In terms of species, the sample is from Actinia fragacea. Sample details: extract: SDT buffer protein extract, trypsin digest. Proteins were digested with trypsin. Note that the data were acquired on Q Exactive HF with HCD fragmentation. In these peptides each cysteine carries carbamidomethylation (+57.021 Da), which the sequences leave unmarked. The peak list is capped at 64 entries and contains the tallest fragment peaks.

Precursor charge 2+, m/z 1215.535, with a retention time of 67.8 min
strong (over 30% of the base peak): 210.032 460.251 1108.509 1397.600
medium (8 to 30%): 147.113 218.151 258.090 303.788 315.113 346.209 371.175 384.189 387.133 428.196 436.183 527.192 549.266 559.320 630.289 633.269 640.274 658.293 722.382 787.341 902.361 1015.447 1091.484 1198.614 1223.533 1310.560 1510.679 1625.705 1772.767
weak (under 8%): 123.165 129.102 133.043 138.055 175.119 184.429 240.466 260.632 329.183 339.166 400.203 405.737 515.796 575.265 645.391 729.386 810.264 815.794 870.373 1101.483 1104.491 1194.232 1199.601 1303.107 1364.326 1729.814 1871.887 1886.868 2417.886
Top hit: ETGPCLFDLSSDPCEYVNQAK
Match confidence: 0.99
Other possibilities: none found
Mods: only the fixed ones
Calculated mass: 2429.0515 Da
Share of listed intensity explained: 66%
Source protein: Arylsulfatase I-like (LOC116287081, A0A6P8H1M5)
Location: 453-473
Neutral mass: 2429.055 Da
Residues the ladder does not order: E1-L6, P13-E15
Labelled peaks: 147.113 (y1), 218.151 (y2), 346.209 (y3), 460.251 (y4), 559.320 (y5), 722.382 (y6), 1108.509 (y9), 1223.533 (y10), 1310.560 (y11), 1397.600 (y12), 1510.679 (y13), 1625.705 (y14), 1772.767 (y15), 658.293 (b6), 129.102 (y1-H2O), 329.183 (y3-NH3), 1091.484 (y9-NH3), 527.192 (b5-H2O), 640.274 (b6-H2O), 787.341 (b7-H2O), 902.361 (b8-H2O), 1015.447 (b9-H2O), 630.289 (a6), 258.090 (PC internal), 315.113 (GPC internal), 371.175 (PCL internal), 387.133 (PCE internal), 428.196 (GPCL internal), 633.269 (PCLFD internal), 133.043 (imm C(cam))